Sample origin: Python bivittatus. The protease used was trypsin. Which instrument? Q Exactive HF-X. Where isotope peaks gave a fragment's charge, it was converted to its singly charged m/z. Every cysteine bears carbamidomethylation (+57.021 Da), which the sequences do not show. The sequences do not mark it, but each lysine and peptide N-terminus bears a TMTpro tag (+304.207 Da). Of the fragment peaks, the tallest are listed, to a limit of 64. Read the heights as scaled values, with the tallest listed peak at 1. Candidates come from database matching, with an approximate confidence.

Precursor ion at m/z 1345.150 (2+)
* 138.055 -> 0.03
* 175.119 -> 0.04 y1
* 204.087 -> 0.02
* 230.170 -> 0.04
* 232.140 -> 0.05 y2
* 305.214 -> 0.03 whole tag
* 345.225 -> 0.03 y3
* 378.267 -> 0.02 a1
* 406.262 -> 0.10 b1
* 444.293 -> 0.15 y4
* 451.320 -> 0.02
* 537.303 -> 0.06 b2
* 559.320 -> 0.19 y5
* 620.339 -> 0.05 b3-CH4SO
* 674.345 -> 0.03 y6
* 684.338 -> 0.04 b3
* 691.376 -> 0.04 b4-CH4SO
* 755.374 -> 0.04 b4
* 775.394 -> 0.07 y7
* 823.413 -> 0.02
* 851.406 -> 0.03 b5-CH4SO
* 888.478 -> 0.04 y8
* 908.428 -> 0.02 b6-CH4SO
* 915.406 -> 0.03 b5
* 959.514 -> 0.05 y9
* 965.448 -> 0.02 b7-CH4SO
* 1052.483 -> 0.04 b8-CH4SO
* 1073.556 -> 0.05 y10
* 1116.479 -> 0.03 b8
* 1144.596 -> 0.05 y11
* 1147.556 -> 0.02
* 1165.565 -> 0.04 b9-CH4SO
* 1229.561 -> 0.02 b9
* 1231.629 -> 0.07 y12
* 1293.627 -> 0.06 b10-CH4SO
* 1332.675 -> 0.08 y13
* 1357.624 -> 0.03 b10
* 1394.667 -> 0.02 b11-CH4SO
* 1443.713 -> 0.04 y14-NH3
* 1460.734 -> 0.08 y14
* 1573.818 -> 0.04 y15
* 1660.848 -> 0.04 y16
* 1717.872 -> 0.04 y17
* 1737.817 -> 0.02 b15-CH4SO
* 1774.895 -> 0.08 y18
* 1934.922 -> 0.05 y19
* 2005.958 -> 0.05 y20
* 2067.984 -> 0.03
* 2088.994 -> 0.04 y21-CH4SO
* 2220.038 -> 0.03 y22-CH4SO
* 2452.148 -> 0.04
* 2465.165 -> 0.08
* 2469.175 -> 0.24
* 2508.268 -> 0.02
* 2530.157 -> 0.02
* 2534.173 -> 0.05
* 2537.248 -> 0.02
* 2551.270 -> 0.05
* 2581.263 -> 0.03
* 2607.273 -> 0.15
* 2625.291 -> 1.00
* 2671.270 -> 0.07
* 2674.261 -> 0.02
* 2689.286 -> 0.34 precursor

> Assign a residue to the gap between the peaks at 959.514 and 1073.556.
It works out to 114.042, which fits asparagine (N) (residue mass 114.043).

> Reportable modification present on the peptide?
Yes. Reportable: oxidation on M3.

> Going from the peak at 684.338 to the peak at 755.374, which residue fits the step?
They sit 71.036 apart, and that matches alanine (A) (residue mass 71.037).

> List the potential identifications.
TMM[+15.9949]ACGGSIQTSANALTDDVLGR (90%); alternatively TM[+15.9949]MACGGSIQTSANALTDDVLGR (5%)
The doubt is over which residue is modified.

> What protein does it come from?
T-complex protein 1 subunit eta (CCT7, A0A9F2R149), residues 278 to 300.

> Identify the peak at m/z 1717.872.
The ion observed at m/z 1717.872 is y17. It represents the last 17 residues (GSIQTSANALTDDVLGR), charge 1+.

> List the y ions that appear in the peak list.
y1, y2, y3, y4, y5, y6, y7, y8, y9, y10, y11, y12, y13, y14, y15, y16, y17, y18, y19 and y20.

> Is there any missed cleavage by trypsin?
There are none.